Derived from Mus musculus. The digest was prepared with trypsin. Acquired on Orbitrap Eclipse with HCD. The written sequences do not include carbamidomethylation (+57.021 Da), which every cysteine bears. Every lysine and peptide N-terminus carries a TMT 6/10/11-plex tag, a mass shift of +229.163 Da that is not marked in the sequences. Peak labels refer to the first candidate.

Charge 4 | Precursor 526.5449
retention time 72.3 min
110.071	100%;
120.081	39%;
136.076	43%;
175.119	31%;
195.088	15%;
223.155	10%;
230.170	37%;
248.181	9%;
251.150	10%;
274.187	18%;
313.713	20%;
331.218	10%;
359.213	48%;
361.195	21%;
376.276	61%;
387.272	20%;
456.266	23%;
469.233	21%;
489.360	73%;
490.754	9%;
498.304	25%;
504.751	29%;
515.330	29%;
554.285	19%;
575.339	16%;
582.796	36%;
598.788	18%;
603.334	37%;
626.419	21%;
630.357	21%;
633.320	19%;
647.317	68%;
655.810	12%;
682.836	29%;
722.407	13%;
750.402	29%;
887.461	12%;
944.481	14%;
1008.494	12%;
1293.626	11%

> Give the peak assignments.
376.276: y(1) | 489.360: y(2) | 626.419: y(3) | 313.713: y(3)²⁺ | 361.195: b(4)²⁺ | 469.233: b(6)²⁺ | 1008.494: b(7) | 504.751: b(7)²⁺ | 554.285: b(8)²⁺ | 582.796: b(9)²⁺ | 1293.626: b(10) | 647.317: b(10)²⁺ | 682.836: b(11)²⁺ | 575.339: y(9)-NH3²⁺ | 223.155: internal LH-CO | 251.150: internal LH | 110.071: imm(H) | 136.076: imm(Y) | 230.170: cleaved tag

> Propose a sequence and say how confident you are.
RYGDSEAVGEALHLK [99%]
Probably mixed in: EPFFHGHDNYDQLVR/4 at m/z 526.51, with 175.119: y(1) | 274.187: y(2) | 387.272: y(3) | 456.266: b(2) | 515.330: y(4) | 603.334: b(3) | 630.357: y(5) | 750.402: b(4) | 887.461: b(5) | 944.481: b(6)